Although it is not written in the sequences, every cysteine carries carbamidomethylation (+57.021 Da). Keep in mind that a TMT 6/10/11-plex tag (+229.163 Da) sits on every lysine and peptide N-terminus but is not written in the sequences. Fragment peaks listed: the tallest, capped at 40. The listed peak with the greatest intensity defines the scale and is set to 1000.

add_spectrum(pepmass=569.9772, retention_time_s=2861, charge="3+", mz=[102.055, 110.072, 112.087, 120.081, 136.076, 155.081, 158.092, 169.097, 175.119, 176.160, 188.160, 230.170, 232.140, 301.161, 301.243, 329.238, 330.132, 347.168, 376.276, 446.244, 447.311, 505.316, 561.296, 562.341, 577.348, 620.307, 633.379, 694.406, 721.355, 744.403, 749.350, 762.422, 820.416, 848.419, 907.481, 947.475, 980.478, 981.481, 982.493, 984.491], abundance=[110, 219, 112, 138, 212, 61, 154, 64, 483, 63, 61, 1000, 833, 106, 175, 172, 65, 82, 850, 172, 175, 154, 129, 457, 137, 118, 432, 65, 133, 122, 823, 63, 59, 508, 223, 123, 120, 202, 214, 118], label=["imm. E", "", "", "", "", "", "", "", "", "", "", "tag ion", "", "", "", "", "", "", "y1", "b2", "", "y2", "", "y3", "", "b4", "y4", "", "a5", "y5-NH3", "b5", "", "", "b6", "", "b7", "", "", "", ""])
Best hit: TDSSEVVQAGEK
Reliability: very high, 99%
PTMs: only the fixed ones | Share of listed intensity explained: 53% | Bonds covered: 9 of 11 | Protein: E3 ubiquitin-protein ligase UHRF1 (Uhrf1, Q8VDF2) | Order taken from the database: T1-D2

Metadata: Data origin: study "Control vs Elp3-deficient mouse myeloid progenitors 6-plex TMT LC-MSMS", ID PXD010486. The sample was sourced from Mus musculus. Experimental condition: material: bone marrow myeloid progenitor cells (Lineage- Sca1- Kit+); genotypes mixed: control (Elp3 floxed) and Elp3-deficient (Elp3 floxed vav-iCre), 3 each. Proteolytic enzyme: trypsin. Acquired on Q Exactive.